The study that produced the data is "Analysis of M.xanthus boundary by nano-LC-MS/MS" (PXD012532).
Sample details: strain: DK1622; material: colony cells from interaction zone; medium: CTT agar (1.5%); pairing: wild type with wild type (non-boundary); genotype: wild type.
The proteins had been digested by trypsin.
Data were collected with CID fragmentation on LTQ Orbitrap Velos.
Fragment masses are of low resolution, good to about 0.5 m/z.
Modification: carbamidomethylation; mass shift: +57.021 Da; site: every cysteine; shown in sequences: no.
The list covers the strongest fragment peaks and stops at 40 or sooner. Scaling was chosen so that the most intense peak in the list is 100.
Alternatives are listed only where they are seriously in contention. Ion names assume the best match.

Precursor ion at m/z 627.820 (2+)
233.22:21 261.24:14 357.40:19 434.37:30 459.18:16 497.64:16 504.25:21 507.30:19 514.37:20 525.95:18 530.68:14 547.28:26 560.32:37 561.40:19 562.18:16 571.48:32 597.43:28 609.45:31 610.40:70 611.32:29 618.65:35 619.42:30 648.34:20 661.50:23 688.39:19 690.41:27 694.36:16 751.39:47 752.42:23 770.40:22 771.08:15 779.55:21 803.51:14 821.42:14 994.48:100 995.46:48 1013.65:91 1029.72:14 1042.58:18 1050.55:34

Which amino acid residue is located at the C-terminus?
Arginine (R).

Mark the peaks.
mz,ion
233.22,a2
261.24,b2
434.37,y3
504.25,b5
547.28,y4
571.48,y10++
618.65,precursor-H2O++
690.41,b7-H2O
694.36,y5
751.39,y6
752.42,y6 M+1
803.51,b8-H2O
821.42,b8
994.48,y9
995.46,y9 M+1

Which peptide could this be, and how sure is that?
LFGGEGFIMQR
Probability correct: 99%

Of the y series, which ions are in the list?
y3, y4, y5, y6, y9 and y10.

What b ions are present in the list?
b2, b5 and b8.

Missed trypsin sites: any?
Count: 0.

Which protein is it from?
TIGR00266 family protein (MXAN_0412, Q1DF90), residues 142 to 152.